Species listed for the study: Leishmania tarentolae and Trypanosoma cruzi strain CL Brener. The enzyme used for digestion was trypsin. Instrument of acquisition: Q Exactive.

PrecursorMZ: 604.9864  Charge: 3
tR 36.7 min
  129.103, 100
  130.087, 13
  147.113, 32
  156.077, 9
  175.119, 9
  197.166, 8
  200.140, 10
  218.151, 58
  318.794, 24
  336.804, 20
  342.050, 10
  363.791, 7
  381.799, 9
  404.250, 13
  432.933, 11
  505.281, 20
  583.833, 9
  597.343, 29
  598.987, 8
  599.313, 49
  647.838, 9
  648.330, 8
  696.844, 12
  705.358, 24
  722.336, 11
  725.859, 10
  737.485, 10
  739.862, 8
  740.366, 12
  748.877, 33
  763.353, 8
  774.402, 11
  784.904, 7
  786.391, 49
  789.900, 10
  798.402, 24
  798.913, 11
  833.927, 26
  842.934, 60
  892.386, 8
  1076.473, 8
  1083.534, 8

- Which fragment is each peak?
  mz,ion
129.103,y1-H2O
130.087,y1-NH3
147.113,y1
200.140,y2-H2O
218.151,y2
404.250,y4
598.987,parent-H2O+++
599.313,parent-NH3+++
647.838,b11++
648.330,y6
696.844,b12-NH3++
705.358,b12++
722.336,y13++
737.485,b6
739.862,b13-H2O++
740.366,b13-NH3++
748.877,b13++
763.353,y7
786.391,y14++
789.900,b14-NH3++
798.402,b14++
833.927,b15++
842.934,y15++
892.386,y8
1076.473,y10

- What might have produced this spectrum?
  - KLKRPNPSEDEDSVAK (confidence 99%)